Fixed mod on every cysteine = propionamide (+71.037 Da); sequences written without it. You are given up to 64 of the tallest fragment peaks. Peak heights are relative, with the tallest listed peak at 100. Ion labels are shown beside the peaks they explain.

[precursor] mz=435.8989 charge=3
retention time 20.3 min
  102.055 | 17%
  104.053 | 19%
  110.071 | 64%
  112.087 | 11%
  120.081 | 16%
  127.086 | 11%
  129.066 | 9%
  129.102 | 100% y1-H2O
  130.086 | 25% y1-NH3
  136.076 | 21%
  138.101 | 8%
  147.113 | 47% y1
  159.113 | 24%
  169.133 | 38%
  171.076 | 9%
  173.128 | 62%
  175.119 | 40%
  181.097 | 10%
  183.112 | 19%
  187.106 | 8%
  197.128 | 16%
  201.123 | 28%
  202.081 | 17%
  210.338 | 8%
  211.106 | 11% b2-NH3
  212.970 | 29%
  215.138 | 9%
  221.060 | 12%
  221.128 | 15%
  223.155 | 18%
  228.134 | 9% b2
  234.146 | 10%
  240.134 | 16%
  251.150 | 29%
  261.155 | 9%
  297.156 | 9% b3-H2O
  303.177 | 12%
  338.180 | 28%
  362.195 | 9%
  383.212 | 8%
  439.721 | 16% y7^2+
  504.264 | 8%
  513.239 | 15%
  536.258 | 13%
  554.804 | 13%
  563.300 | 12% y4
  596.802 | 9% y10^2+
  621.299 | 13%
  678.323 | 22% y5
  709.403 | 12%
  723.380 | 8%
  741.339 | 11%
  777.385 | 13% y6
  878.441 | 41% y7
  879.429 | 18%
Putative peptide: INSITVDNCKK
Confidence: high
Chemical formula: C54H96N16O19S | Theoretical neutral mass: 1304.6758 Da | Precursor error: -0.7 ppm | Share of listed intensity explained: 29% | Backbone bonds with an ion: 7 of 10 | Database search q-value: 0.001 | Protein match: Adenylyl cyclase-associated protein 1 (CAP1, Q3SYV4) | Location: 364-374 | Protein's organism: Bos taurus | Measured neutral mass: 1304.675 Da

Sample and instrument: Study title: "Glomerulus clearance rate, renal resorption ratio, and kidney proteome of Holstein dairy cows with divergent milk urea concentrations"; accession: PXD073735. Taxonomy: Bos taurus. Sample details: strain: German Holstein; material: kidney cortex and medulla; medium: total mixed ration, 15% crude protein. The peptides result from digestion with trypsin. Acquired on Q Exactive HF.